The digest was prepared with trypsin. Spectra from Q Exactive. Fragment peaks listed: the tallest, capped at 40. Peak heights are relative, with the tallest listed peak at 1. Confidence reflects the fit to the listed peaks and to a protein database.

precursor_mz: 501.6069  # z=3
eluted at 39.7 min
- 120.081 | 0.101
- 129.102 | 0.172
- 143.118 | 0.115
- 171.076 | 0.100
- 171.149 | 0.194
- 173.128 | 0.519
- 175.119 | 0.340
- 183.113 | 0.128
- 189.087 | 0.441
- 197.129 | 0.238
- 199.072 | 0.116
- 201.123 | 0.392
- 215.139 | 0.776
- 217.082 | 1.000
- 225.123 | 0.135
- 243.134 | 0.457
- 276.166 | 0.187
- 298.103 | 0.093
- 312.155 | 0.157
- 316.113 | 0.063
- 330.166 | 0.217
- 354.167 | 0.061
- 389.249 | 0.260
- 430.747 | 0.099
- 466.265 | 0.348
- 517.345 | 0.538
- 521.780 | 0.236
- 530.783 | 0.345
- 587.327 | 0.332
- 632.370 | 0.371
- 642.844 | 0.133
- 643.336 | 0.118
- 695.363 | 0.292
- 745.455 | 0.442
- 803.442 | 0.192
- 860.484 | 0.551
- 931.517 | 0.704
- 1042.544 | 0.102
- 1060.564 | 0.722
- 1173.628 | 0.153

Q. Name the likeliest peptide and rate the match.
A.
  ISEIEADLDKLTR (prob. 99%)

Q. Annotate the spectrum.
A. a2 = 173.128 | y1 = 175.119 | b2-H2O = 183.113 | internal SE-CO = 189.087 | internal LT-H2O = 197.129 | internal SE-H2O = 199.072 | b2 = 201.123 | internal LT = 215.139 | internal SE = 217.082 | internal EI-H2O = 225.123 | internal EI = 243.134 | y2 = 276.166 | internal EAD-H2O = 298.103 | b3-H2O = 312.155 | internal EAD = 316.113 | b3 = 330.166 | y3 = 389.249 | y7++ = 430.747 | y8++ = 466.265 | y4 = 517.345 | y9-H2O++ = 521.780 | y9++ = 530.783 | y10++ = 587.327 | y5 = 632.370 | y11-H2O++ = 642.844 | b6 = 643.336 | y12++ = 695.363 | y6 = 745.455 | y7 = 860.484 | y8 = 931.517 | y9-H2O = 1042.544 | y9 = 1060.564

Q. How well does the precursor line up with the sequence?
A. The calculated m/z is 501.6069, so the error is +0.1 ppm.

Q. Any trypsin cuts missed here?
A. The peptide has 1, after K10.